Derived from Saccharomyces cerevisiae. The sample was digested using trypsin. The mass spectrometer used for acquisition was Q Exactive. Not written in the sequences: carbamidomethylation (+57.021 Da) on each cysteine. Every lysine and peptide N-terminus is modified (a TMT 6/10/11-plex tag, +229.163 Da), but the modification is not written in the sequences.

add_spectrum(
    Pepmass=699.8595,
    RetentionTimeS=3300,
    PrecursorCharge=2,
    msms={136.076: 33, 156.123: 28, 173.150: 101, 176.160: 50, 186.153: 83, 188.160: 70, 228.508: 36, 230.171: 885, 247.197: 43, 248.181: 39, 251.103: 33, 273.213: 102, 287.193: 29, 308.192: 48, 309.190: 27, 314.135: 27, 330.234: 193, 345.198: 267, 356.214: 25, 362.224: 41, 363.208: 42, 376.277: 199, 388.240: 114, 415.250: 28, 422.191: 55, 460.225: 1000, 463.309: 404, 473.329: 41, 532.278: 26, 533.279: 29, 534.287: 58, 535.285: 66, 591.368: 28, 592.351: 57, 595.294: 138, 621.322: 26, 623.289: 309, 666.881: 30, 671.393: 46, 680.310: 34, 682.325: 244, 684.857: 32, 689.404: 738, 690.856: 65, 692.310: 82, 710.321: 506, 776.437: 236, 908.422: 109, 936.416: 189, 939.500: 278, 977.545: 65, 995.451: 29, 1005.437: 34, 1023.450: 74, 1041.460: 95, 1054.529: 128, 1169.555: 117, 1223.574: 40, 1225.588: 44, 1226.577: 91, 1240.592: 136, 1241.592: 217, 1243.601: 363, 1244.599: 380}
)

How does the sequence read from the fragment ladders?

For precursor m/z 699.8595 and charge 2+: neutral mass 1397.704 Da.

y ladder as read from the C-terminus, with water plus a proton (19.018) as the base:
y1 376.277: +357.259 = K(+229.16)
y2 463.309: +87.032 = S
y3 592.351: +129.042 = E
y4 689.404: +97.053 = P
y5 776.437: +87.033 = S
y6 939.500: +163.063 = Y
y7 1054.529: +115.029 = D
From the final y ion to the whole peptide (MH+): 344.18 = D with the terminal +229.16

b series, reading in from the N-terminus, initial value a proton (1.007):
b1 345.198: +344.191 = D with the terminal +229.16
b2 460.225: +115.027 = D
b3 623.289: +163.064 = Y
b4 710.321: +87.032 = S
b6 936.416: +226.095 = possibly E + P (order not shown)
b7 1023.450: +87.034 = S
The gap from the last b ion to the whole peptide (MH+, less water) is 357.25, which corresponds to K(+229.16)

Sequence matched: DDYSPESK (theoretical mass 1397.708 Da).

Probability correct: 0.99
Peaks accounted for: 460.225 = b(2) | 230.171 = tag ion | 689.404 = y(4) | 710.321 = b(4) | 463.309 = y(2) | 623.289 = b(3) | 939.500 = y(6) | 345.198 = b(1) | 682.325 = a(4) | 776.437 = y(5) | 376.277 = y(1) | 936.416 = b(6) | 595.294 = a(3) | 1054.529 = y(7) | 908.422 = a(6) | 692.310 = b(4)-H2O | 1023.450 = b(7) | 690.856 = precursor-H2O(2+) | 592.351 = y(3) | 671.393 = y(4)-H2O | 1005.437 = b(7)-H2O | 251.103 = int YS | 136.076 = imm Y | 995.451 = a(7) | 314.135 = int SPE